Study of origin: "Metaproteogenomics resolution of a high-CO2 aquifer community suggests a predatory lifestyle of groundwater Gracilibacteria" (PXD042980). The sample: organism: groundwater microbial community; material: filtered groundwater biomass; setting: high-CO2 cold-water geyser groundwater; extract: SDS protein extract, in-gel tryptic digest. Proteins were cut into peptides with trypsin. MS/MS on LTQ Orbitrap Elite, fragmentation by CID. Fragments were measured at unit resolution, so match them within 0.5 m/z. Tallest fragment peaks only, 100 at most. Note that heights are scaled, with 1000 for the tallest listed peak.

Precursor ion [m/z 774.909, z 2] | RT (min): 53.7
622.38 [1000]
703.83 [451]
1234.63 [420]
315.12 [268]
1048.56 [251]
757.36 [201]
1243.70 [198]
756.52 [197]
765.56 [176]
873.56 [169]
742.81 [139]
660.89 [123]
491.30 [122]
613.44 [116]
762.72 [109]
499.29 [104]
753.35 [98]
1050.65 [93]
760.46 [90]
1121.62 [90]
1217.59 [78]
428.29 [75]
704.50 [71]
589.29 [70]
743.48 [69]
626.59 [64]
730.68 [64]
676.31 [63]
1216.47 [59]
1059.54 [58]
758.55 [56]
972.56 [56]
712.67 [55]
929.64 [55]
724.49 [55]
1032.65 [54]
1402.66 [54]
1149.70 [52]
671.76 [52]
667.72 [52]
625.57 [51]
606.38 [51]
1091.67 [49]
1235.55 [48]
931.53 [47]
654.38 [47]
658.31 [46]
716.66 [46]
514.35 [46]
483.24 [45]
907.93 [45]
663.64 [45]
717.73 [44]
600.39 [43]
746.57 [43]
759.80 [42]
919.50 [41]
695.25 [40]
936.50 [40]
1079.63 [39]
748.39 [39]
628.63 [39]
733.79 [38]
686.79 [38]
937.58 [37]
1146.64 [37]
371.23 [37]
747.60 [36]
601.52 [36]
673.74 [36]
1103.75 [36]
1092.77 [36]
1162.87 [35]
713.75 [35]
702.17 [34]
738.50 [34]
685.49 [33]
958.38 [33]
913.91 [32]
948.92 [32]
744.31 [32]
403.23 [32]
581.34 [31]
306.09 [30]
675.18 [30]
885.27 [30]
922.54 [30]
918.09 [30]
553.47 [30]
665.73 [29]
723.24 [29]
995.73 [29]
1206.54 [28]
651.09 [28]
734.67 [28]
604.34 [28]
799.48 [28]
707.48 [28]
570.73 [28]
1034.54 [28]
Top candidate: AAYPSSVLM[+15.9949]NAIPAK (50%); AAYPSSVLM[+15.9949]NALPAK (50%)
Observed mass: 1547.803 Da
Assigned peaks under the best match:
mz,ion
315.12,y3+
428.29,y4+
499.29,y5+
613.44,y6+
760.46,y7+
873.56,y8+
972.56,y9+
1059.54,y10+
1146.64,y11+
1243.70,y12+
622.38,y12++
703.83,y13++
306.09,b3+
403.23,b4+
676.31,b7+
936.50,b9+
1050.65,b10+
1121.62,b11+
1234.63,b12+
1402.66,b14+
658.31,b7-H2O+
1217.59,b12-NH3+
1235.55,b12+ isotope